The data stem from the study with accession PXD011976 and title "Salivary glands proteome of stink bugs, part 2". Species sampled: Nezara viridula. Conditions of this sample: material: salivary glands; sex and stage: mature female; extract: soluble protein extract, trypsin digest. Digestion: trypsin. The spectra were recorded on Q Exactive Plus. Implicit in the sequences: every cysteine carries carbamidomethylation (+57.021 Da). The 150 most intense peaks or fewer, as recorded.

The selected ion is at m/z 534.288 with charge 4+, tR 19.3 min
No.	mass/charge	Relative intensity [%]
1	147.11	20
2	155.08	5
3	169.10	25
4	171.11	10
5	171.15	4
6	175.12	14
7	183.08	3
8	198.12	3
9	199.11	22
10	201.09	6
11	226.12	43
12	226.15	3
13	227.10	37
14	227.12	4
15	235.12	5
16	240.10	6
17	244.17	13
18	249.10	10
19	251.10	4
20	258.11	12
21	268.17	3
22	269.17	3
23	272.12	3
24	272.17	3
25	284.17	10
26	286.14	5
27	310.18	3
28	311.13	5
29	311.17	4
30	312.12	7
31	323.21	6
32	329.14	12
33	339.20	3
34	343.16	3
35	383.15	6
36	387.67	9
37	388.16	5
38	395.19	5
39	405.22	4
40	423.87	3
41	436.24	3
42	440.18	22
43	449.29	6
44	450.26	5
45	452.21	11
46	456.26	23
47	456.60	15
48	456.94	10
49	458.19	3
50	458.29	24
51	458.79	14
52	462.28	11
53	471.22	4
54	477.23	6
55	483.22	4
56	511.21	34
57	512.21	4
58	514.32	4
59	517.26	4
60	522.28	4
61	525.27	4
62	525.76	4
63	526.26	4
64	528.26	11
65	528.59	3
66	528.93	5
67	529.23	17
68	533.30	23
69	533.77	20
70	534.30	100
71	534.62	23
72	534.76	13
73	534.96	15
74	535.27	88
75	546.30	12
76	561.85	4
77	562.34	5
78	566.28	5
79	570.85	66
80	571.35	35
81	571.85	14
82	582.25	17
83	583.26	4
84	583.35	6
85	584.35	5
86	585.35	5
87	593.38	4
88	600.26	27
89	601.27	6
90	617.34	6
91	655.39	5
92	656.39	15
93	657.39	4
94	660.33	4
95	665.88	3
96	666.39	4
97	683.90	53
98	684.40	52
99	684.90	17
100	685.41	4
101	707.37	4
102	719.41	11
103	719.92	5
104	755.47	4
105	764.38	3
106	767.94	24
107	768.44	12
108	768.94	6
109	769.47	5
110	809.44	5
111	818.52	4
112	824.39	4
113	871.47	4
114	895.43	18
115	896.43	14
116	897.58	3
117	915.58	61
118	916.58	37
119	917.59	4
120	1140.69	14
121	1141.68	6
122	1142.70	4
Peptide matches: {"EAEQAAPAPEPQPPKPIVHK": "near certain"}
Molecular formula: C96H152N26O29 | Explained intensity: 59% | Cleavages seen: 12 of 19 | Species: Nezara viridula | Residues the ladder does not order: E1-A2, E3-Q4, P9-E10, P11-Q12, P14-K15, P16-V18
Peak annotations:
- y1, 147.11
- int AP, 169.10
- b2-18, 183.08
- int PQ-28, 198.12
- int PE-28, 199.11
- b2, 201.09
- int PQ, 226.12
- int PK, 226.15
- int PE, 227.10
- int PQ 13C, 227.12
- int EQ-18, 240.10
- int EQ, 258.11
- y2, 284.17
- int AEQ-18, 311.13
- int AAPA, 311.17
- b3-18, 312.12
- int PPK, 323.21
- int AEQ, 329.14
- int PAPE, 395.19
- b4-18, 440.18
- int PEPQ, 452.21
- y12(3+), 456.26
- y12(3+) 13C, 456.60
- y12(3+) 13C2, 456.94
- b4, 458.19
- y8(2+), 458.29
- y8(2+) 13C, 458.79
- b5-18, 511.21
- b5, 529.23
- y10-17(2+), 562.34
- y10(2+), 570.85
- y10(2+) 13C, 571.35
- y10(2+) 13C2, 571.85
- b6-18, 582.25
- b6-18 13C, 583.26
- y5, 593.38
- b6, 600.26
- b6 13C, 601.27
- y12(2+), 683.90
- y12(2+) 13C, 684.40
- y12(2+) 13C2, 684.90
- y12(2+) 13C3, 685.41
- y13(2+), 719.41
- y13(2+) 13C, 719.92
- y14(2+), 767.94
- y14(2+) 13C, 768.44
- y14(2+) 13C2, 768.94
- y7, 818.52
- y8, 915.58
- y8 13C, 916.58
- y10, 1140.69
- y10 13C, 1141.68
- y10 13C2, 1142.70